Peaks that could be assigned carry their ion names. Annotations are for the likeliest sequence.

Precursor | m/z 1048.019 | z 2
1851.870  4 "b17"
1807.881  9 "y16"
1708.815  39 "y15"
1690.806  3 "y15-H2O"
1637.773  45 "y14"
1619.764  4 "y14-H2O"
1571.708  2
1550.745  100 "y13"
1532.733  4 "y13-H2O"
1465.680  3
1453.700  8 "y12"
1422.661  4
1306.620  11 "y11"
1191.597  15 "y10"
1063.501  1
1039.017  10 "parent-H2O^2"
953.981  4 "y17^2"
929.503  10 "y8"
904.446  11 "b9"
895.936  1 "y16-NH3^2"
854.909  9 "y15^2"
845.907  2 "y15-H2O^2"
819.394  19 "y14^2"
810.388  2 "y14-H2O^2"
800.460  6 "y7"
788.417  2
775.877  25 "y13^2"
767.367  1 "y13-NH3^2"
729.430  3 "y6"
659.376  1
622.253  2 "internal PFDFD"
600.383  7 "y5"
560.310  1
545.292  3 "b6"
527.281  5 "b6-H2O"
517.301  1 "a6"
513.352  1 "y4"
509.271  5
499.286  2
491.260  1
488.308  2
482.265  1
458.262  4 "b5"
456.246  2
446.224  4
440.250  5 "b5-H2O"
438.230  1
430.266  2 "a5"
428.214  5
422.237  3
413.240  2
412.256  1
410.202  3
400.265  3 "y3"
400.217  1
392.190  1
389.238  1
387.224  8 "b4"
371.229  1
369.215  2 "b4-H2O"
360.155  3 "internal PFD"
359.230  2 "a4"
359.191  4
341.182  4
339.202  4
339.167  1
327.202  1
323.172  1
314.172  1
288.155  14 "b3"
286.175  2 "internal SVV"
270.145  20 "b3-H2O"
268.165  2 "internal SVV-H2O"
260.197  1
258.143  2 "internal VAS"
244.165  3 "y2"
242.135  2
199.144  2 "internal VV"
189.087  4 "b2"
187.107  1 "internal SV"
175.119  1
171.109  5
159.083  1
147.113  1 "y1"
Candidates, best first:
1. TSVVASPFDFDEAESLRPK | 99%
Modifications: none | Formula: C93H143N23O32 | Monoisotopic mass: 2094.0269 Da | Explained intensity: 85% | Bonds covered: 16 of 18 | Neutral mass: 2094.023 Da | Order taken from the database: T1-S2, F10-D11

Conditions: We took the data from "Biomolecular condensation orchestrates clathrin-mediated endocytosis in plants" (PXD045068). Source species: Arabidopsis thaliana. The study asks how the disordered TPLATE complex subunits AtEH1 and AtEH2 drive biomolecular condensation during clathrin-mediated endocytosis in plants. Proximity labelling with AtEH1 fused to TurboID in Arabidopsis cell suspension cultures identified proximal proteins, compared against a large set of TurboID experiments with unrelated baits. Experimental condition: strain: PSB-D; material: cell suspension culture. Proteins were digested with trypsin. Source instrument: Q Exactive.